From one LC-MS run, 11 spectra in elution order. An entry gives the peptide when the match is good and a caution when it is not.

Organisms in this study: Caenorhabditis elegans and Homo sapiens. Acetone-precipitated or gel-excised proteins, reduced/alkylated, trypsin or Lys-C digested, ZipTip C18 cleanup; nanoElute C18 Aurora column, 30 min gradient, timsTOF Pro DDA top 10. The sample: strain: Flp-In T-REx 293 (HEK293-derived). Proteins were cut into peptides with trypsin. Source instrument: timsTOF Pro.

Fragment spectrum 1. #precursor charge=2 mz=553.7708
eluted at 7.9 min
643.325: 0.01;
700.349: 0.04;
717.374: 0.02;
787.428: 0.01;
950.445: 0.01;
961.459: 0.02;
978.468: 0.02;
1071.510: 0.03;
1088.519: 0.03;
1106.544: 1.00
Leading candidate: GAGGFGGGGGTRR, probability 60%
Peak assignments: 1106.54 is prec; 700.35 is y(8)-NH3; 978.47 is y(11); 717.37 is y(8); 961.46 is y(11)-NH3; 643.33 is y(7)-NH3

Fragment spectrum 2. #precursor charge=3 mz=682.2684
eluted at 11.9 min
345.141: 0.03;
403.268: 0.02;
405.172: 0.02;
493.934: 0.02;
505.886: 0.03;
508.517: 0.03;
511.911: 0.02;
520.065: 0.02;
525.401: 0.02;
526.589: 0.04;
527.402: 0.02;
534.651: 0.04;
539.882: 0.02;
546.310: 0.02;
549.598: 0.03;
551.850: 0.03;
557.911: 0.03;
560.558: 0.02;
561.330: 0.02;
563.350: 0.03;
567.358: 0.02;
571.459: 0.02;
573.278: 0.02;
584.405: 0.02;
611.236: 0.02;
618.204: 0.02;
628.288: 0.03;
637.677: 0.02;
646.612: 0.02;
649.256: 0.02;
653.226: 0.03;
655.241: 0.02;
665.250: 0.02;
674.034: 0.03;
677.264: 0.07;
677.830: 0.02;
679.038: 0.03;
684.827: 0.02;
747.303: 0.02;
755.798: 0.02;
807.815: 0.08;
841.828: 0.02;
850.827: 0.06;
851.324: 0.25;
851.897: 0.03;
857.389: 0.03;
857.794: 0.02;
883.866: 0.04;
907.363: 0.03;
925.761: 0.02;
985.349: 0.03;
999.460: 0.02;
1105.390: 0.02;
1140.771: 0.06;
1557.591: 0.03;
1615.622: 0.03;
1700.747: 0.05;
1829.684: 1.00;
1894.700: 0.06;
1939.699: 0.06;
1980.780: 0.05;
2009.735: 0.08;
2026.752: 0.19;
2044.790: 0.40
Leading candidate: SQESGYYDRM(+15.99)DYEDDR, probability 60%
Peak assignments: 1829.68 is y(14); 2044.79 is prec; 850.83 is y(13)^2+; 345.14 is b(3); 841.83 is y(13)-H2O^2+; 405.17 is y(3)

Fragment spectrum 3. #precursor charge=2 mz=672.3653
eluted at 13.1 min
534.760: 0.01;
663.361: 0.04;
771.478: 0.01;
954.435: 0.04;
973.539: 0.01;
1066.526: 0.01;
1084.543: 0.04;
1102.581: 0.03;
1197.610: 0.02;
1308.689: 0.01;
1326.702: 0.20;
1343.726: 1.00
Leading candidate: QIESDRQNLLK, probability 90%
Peak assignments: 1343.73 is prec; 1084.54 is b(9); 663.36 is prec-H2O^2+; 954.44 is b(8)-NH3; 1102.58 is y(9); 1197.61 is b(10); 973.54 is y(8); 771.48 is y(6); 1066.53 is b(9)-H2O

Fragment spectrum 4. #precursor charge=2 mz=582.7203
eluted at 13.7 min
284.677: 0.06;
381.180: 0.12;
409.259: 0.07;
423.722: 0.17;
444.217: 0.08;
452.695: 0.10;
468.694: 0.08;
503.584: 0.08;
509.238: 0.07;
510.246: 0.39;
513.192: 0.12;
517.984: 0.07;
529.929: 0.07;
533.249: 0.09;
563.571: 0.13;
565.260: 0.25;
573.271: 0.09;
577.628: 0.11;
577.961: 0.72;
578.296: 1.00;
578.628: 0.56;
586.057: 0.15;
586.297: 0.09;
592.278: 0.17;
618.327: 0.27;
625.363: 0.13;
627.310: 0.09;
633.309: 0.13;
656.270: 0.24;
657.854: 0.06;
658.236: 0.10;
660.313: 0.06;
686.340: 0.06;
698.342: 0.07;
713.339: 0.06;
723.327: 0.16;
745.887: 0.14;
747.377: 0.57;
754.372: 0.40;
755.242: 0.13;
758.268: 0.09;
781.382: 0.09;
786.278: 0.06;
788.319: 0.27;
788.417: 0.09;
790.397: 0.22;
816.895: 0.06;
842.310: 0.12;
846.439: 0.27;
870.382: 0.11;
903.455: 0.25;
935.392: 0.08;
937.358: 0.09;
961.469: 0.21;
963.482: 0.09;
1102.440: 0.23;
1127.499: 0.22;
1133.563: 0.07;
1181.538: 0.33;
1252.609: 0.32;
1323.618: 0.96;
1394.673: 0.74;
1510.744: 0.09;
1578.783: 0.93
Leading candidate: DDFMM(+15.99)GASM(+15.99)K, probability 85%
Peak assignments: 656.27 is y(6); 592.28 is y(6)-CH4SO; 381.18 is y(3); 870.38 is y(8)-CH4SO; 509.24 is y(5)

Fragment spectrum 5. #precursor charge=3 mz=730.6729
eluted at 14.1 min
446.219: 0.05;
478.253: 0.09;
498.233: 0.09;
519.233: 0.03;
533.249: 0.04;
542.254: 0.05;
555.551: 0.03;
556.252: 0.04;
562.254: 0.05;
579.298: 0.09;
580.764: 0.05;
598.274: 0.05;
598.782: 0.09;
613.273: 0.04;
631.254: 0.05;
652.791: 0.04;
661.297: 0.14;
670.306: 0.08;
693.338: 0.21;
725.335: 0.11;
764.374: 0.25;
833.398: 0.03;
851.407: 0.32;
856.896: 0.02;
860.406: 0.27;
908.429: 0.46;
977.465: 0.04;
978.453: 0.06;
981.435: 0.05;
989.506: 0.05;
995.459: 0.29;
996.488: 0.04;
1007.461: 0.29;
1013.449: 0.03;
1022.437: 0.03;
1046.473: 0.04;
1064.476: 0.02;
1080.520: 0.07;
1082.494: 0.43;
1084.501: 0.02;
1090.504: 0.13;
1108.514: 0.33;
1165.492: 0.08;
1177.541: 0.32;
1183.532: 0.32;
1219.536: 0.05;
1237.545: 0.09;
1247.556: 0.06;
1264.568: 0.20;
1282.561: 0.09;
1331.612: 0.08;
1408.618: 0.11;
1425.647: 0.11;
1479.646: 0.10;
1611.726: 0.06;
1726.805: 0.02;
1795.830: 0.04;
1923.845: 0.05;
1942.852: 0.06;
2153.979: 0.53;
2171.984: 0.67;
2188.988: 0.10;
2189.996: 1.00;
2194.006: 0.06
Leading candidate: TKSENGLEFTSSGSANTETTK via the M+1 peak, probability 90%
Peak assignments: 908.43 is y(9); 1082.49 is y(11); 851.41 is y(8); 1183.53 is y(12); 1177.54 is b(11)-NH3; 995.46 is y(10); 764.37 is y(7); 693.34 is y(6); 1264.57 is b(12)-NH3; 661.30 is b(13)-NH3^2+; 1090.50 is b(10)-NH3; 1425.65 is b(14); 1408.62 is b(14)-NH3; 1479.65 is b(15)-NH3; 498.23 is y(10)^2+; 579.30 is y(5); 478.25 is y(4); 1611.73 is y(16)-H2O; 1942.85 is y(19)-NH3; 1923.85 is b(19)-H2O; 446.22 is b(4); 542.25 is b(5)-H2O; 1013.45 is b(20)-NH3^2+; 833.40 is y(8)-H2O; 1064.48 is y(11)-H2O

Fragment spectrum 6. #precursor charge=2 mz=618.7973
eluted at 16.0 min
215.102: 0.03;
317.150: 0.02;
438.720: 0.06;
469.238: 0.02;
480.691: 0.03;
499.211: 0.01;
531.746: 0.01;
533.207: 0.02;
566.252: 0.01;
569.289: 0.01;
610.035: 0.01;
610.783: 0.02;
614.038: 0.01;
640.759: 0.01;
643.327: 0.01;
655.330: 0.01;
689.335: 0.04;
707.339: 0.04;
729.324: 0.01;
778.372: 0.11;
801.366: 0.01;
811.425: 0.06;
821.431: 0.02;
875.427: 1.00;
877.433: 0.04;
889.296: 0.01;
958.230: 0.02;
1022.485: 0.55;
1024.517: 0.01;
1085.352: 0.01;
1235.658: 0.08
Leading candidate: DVFPAQM(+15.99)EGVK, probability 90%
Peak assignments: 875.43 is y(8); 1022.49 is y(9); 778.37 is y(7); 811.43 is y(8)-CH4SO; 689.34 is y(6)-H2O; 707.34 is y(6); 215.10 is b(2)

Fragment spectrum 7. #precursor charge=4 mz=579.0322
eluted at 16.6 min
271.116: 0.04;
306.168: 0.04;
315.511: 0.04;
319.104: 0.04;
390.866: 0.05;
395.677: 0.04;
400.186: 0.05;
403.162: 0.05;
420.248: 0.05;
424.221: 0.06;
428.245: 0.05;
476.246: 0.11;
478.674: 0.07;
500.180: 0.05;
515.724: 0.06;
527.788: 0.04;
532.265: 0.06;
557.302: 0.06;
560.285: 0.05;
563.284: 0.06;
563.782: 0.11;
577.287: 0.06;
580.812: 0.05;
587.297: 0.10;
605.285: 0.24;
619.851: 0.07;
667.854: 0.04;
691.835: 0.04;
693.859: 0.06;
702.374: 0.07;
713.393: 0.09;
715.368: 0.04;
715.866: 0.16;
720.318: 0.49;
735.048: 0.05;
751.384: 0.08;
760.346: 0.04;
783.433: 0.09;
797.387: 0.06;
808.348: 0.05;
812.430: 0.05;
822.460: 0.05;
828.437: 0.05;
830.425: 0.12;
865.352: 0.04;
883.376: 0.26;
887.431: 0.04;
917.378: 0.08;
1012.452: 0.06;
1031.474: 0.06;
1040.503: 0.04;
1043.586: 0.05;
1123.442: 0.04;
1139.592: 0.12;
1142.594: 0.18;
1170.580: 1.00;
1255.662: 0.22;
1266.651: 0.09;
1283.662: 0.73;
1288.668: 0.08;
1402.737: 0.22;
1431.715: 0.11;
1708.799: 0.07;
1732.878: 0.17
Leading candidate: GRRPEHGGPPELFYDETEAR, probability 90%
Peak assignments: 1170.58 is b(11); 1283.66 is b(12); 720.32 is y(6); 883.38 is y(7); 605.29 is y(5); 1255.66 is a(12); 715.87 is b(13)^2+; 476.25 is y(4); 1266.65 is b(12)-NH3; 1708.80 is b(15); 1012.45 is y(8)-H2O; 515.72 is y(8)^2+; 424.22 is b(8)^2+; 577.29 is b(11)-NH3^2+; 797.39 is b(14)^2+; 390.87 is b(11)^3+; 865.35 is y(7)-H2O; 715.37 is b(6)-H2O

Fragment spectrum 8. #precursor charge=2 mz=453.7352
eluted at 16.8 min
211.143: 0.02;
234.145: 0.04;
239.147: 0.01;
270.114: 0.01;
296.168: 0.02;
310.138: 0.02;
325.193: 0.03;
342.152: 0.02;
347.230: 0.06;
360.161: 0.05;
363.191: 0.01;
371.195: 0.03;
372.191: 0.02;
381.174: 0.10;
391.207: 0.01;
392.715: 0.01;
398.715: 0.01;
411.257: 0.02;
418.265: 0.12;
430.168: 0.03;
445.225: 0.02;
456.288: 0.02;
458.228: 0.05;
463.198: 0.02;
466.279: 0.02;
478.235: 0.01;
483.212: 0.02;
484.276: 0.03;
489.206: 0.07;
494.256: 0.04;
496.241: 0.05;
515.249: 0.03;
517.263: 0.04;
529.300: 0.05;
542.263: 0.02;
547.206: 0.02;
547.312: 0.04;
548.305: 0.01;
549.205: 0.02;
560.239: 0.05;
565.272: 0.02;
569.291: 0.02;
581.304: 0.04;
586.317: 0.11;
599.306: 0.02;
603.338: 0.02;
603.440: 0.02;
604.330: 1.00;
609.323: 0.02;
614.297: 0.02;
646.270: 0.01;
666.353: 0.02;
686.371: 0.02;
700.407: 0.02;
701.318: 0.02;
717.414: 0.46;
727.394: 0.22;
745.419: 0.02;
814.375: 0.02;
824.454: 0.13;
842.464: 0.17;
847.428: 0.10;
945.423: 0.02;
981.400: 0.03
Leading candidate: DLMEAISK, probability 90%
Peak assignments: 418.27 is y(4); 489.21 is b(4); 347.23 is y(3); 360.16 is b(3); 560.24 is b(5); 529.30 is y(5)-H2O; 234.15 is y(2); 547.31 is y(5); 342.15 is b(3)-H2O; 445.23 is prec-NH3^2+

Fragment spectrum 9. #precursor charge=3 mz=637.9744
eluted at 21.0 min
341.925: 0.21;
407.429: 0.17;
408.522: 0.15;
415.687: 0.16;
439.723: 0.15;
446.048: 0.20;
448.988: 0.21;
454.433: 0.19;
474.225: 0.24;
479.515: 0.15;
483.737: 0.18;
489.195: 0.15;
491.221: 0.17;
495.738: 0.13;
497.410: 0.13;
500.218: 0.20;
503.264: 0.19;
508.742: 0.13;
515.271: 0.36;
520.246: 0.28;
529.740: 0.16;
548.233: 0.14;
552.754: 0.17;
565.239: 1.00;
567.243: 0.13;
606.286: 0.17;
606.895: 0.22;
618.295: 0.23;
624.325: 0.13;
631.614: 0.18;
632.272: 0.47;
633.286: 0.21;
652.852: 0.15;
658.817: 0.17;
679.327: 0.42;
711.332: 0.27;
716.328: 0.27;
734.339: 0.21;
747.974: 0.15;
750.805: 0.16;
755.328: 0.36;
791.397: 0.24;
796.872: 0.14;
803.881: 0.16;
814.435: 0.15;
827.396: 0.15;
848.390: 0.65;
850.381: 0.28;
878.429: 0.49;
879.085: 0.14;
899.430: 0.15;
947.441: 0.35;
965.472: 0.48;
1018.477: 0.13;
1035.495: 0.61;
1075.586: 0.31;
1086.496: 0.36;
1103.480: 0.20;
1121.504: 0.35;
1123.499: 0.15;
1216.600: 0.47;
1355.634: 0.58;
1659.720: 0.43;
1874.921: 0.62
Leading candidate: KM(+15.99)EDLTNVSSLLNM(+15.99)ER, probability 90%
Peak assignments: 565.24 is y(4); 848.39 is b(7); 878.43 is y(7); 965.47 is y(8); 1216.60 is b(11)-H2O; 947.44 is b(8); 1121.50 is b(10); 716.33 is b(6)-H2O; 791.40 is y(6); 474.23 is b(8)^2+; 734.34 is b(6); 633.29 is b(5); 1103.48 is b(10)-H2O; 552.75 is b(10)-NH3^2+; 415.69 is b(7)-H2O^2+; 814.44 is y(7)-CH4SO; 439.72 is y(7)^2+; 508.74 is b(9)-H2O^2+

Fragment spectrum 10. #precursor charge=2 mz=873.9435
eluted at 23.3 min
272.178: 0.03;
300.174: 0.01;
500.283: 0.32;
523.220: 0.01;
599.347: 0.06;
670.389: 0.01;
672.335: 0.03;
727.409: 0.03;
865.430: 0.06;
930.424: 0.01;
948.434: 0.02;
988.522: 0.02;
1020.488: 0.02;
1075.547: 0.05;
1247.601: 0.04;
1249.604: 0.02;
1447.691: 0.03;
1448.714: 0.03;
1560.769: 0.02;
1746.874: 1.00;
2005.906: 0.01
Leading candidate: WIGSDLSNFGAVPQQK, probability 90%
Peak assignments: 1746.87 is prec; 500.28 is y(4); 865.43 is prec-NH3^2+; 599.35 is y(5); 1075.55 is y(10); 1247.60 is b(12); 727.41 is y(7); 272.18 is a(2); 672.34 is b(6); 1447.69 is y(14); 988.52 is y(9); 1020.49 is b(9); 670.39 is y(6); 300.17 is b(2)

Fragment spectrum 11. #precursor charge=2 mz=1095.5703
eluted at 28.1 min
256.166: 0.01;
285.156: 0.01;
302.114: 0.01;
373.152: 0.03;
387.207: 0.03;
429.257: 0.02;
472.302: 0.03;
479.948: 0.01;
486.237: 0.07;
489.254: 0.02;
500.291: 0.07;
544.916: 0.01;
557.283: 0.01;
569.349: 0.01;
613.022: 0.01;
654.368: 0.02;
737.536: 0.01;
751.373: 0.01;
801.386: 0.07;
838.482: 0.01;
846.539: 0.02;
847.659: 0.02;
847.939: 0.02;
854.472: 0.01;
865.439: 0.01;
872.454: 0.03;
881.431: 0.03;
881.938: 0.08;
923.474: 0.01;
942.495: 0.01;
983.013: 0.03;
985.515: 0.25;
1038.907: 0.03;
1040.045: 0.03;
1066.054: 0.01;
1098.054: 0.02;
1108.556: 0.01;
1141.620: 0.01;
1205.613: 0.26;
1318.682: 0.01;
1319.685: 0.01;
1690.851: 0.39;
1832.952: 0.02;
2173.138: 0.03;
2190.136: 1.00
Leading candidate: ILMAAPGM(+15.99)AIPPFIM(+15.99)NTLEK, probability 90%
Peak assignments: 2190.14 is prec; 1690.85 is y(15); 1205.61 is y(10); 985.52 is b(10); 486.24 is PGM(+15.99)AI internal; 801.39 is b(8); 500.29 is b(5); 387.21 is LMAA internal; 373.15 is APGM(+15.99) internal; 872.45 is b(9); 1832.95 is y(17); 429.26 is b(4); 654.37 is b(7); 751.37 is y(6); 1319.69 is y(11) isotope; 1108.56 is y(9); 1318.68 is y(11); 1141.62 is y(10)-CH4SO